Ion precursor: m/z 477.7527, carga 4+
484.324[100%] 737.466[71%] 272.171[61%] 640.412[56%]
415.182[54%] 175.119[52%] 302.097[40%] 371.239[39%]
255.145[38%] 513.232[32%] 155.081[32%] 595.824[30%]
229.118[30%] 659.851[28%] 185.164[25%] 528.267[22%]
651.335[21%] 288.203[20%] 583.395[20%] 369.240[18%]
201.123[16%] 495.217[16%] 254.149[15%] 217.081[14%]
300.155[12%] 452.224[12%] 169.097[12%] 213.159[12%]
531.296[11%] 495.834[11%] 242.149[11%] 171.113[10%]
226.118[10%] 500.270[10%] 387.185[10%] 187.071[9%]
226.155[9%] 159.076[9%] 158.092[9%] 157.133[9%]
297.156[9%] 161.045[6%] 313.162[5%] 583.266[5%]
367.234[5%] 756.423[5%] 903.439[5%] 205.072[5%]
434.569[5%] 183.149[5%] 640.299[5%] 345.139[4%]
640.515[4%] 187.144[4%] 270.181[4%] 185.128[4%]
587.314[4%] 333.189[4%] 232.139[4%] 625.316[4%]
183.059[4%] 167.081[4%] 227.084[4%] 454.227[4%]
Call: IDADLPAGATDMPGVIVPR
Certainty: 99%
Mods: none
Elemental formula: C83H138N22O27S
Error: -0.3 ppm
Bond coverage: 12 of 18
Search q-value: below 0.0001
From protein: Beta sliding clamp (dnaN, Q5LWV3)
Fragment annotation:
484.324[100%] [y_4] 737.466[71%] [y_7] 272.171[61%] [y_2] 640.412[56%] [y_6]
415.182[54%] [b_4] 175.119[52%] [y_1] 302.097[40%] [int. DAD] 371.239[39%] [y_3]
255.145[38%] [y_2-NH3] 513.232[32%] [int. PAGATD] 155.081[32%] [int. PG] 595.824[30%] [?]
229.118[30%] [b_2] 659.851[28%] [?] 185.164[25%] [int. VI-CO] 528.267[22%] [b_5]
651.335[21%] [?] 288.203[20%] [?] 583.395[20%] [y_5] 369.240[18%] [y_7²⁺]
201.123[16%] [a_2] 495.217[16%] [?] 254.149[15%] [int. PGV] 217.081[14%] [int. TD]
300.155[12%] [b_3] 452.224[12%] [?] 169.097[12%] [int. PA] 213.159[12%] [int. VI]
531.296[11%] [?] 495.834[11%] [?] 242.149[11%] [?] 171.113[10%] [?]
226.118[10%] [int. PAG] 500.270[10%] [a_5] 387.185[10%] [a_4] 187.071[9%] [int. DA]
226.155[9%] [?] 159.076[9%] [int. DA-CO] 158.092[9%] [y_1-NH3] 157.133[9%] [?]
297.156[9%] [int. PAGA] 161.045[6%] [?] 313.162[5%] [?] 583.266[5%] [?]
367.234[5%] [int. PGVI] 756.423[5%] [?] 903.439[5%] [?] 205.072[5%] [?]
434.569[5%] [?] 183.149[5%] [?] 640.299[5%] [?] 345.139[4%] [int. GATD]
640.515[4%] [?] 187.144[4%] [?] 270.181[4%] [int. GVI] 185.128[4%] [?]
587.314[4%] [?] 333.189[4%] [?] 232.139[4%] [?] 625.316[4%] [b_6]
183.059[4%] [?] 167.081[4%] [?] 227.084[4%] [?] 454.227[4%] [?]

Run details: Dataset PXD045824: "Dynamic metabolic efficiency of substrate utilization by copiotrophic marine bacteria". The study covers Alteromonas macleodii and Ruegeria pomeroyi DSS-3. Experimental condition: strain: DSS-3; material: cells; medium: acetate. The sample was digested using trypsin. What were the spectra measured on? Orbitrap Fusion.